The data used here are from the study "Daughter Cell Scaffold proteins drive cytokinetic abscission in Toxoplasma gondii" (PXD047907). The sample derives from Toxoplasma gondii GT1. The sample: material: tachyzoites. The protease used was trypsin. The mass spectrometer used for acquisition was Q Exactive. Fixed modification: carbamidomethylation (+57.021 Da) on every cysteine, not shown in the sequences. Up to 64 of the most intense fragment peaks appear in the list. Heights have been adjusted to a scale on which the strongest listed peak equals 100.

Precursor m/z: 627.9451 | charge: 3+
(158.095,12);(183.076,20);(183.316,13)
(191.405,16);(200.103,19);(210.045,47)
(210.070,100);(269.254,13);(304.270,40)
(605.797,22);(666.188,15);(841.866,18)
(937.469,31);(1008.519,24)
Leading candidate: AQGNDDASDAGGEYKGGAAK (low)
Measured neutral mass: 1880.813 Da
Assignments: y10 (937.469); y11 (1008.519); y13^2 (605.797); b2-NH3 (183.076); b2 (200.103); y18^2 (841.866)